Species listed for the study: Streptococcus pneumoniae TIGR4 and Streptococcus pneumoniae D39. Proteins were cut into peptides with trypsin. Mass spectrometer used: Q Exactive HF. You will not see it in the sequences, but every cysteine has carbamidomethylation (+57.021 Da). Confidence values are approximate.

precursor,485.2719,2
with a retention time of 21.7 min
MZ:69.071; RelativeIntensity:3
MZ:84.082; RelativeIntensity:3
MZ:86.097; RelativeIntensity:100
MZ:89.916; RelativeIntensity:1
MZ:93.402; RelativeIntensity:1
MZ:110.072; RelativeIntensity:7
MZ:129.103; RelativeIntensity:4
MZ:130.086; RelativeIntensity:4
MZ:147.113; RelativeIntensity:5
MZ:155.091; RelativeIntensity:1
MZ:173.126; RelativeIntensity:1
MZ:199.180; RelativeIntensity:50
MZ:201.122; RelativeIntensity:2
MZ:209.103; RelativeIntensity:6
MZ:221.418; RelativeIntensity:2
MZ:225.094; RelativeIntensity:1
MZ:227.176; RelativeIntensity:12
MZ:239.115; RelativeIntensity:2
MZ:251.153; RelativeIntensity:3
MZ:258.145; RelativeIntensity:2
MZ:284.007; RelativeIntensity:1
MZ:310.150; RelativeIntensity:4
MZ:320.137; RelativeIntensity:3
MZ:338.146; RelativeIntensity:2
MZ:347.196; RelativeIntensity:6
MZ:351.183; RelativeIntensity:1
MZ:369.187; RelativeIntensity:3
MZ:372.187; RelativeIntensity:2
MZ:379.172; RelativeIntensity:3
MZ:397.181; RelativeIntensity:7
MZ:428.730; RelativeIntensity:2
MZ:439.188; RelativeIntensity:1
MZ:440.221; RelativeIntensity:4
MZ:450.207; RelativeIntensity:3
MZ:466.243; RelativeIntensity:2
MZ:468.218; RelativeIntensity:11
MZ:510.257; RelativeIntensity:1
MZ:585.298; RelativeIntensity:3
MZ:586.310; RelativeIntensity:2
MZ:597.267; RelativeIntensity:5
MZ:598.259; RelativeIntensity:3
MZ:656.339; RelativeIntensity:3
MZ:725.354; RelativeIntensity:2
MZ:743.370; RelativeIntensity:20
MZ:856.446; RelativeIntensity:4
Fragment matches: 84.08 K-NH3 immonium; 86.10 L/I immonium; 110.07 H immonium; 129.10 y1-H2O; 130.09 y1-NH3; 147.11 y1; 199.18 a2; 201.12 internal LS; 209.10 internal HA; 227.18 b2; 239.12 internal TH; 258.15 y2-H2O; 310.15 internal ATH; 320.14 internal HAE-H2O; 338.15 internal HAE; 347.20 y3; 372.19 y7++; 397.18 internal SATH; 428.73 y8++; 466.24 y4-H2O; 585.30 y5; 656.34 y6; 725.35 y7-H2O; 743.37 y7; 856.45 y8
Assignment: ILSATHAEK
Confidence: 99%
Other contenders: none
PTMs: none | Chemical formula: C42H72N12O14 | Theoretical neutral mass: 968.5291 Da | Precursor mass error: +0.2 ppm | Share of listed intensity explained: 83% | Order not fixed by the main ion series: T5-H6, A7-E8